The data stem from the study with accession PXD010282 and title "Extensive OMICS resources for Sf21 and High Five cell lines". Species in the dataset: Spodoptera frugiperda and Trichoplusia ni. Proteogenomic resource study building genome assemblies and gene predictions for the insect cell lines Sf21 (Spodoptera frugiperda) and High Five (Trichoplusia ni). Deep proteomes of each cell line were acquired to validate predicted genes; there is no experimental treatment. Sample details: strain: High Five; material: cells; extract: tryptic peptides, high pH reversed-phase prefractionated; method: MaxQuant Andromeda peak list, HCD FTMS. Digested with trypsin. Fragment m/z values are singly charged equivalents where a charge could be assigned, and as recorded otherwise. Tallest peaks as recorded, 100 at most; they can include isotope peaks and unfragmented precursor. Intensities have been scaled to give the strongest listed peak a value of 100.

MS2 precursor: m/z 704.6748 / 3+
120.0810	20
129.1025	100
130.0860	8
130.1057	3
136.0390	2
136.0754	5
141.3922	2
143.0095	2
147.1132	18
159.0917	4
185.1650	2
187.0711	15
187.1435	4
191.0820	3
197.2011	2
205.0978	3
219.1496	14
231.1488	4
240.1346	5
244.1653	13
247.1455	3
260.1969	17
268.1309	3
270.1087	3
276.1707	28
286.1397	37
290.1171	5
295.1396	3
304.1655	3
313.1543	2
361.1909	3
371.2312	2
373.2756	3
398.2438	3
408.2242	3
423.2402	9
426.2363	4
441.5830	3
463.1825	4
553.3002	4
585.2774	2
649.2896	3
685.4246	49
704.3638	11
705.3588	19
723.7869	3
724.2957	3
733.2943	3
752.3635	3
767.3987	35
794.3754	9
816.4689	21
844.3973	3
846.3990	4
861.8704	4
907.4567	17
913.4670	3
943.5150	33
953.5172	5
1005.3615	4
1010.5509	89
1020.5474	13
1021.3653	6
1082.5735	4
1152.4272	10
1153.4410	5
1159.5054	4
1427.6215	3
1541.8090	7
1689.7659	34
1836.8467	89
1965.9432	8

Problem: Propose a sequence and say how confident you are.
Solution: FKFGEEYEEHMPNTILK [secure]

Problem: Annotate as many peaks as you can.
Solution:
imm. F 120.08
y1-H2O 129.10
y1-NH3 130.09
y1-H2O+i 130.11
imm. Y 136.08
y1 147.11
int GE 187.07
y3²⁺ 187.14
int FG 205.10
y2 260.20
b2 276.17
y3 373.28
b3 423.24
int PNTI 426.24
int FGEE 463.18
y6 685.42
y12²⁺ 752.36
y7 816.47
b14-NH3²⁺ 861.87
y8 953.52
y9 1082.57
b9 1159.51
b11 1427.62
y14 1689.77
y15 1836.85
b16 1965.94